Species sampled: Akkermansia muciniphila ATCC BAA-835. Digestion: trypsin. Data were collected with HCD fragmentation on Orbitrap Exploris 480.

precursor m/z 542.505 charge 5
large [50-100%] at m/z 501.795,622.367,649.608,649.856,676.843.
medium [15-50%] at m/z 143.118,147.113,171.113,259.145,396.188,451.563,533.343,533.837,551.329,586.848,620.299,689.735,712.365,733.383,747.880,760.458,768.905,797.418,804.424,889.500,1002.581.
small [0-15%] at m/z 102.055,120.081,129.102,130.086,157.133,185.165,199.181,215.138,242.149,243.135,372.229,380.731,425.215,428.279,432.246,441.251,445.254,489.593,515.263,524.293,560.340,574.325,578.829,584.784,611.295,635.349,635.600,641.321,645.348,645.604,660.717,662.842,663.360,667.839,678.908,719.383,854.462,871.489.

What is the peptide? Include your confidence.
#1 LGADTTKKHAEEALAAVLESIKEGVK, 0.99

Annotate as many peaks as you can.
imm. E: 102.055
y1-H2O: 129.102
y1-NH3: 130.086
a2: 143.118
y1: 147.113
b2: 171.113
internal LE-CO: 215.138
b3: 242.149
internal LE: 243.135
y7²⁺: 380.731
y4: 432.246
y8²⁺: 445.254
b13³⁺: 451.563
y9²⁺: 501.795
y10²⁺: 551.329
y5: 560.340
y11²⁺: 586.848
y12²⁺: 622.367
b12²⁺: 641.321
b13-H2O²⁺: 667.839
b13²⁺: 676.843
y13²⁺: 678.908
b14²⁺: 733.383
y7: 760.458
b15²⁺: 768.905
b16²⁺: 804.424
y8-H2O: 871.489
y8: 889.500
y9: 1002.581

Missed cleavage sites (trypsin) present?
Total missed: 3 (after K7, K8 and K22).

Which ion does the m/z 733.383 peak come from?
The ion b14²⁺ accounts for m/z 733.383: the first 14 residues (LGADTTKKHAEEAL), charge 2+.

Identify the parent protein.
Histone family protein DNA-binding protein (Amuc_1896, B2UNJ4), residues 14 to 39.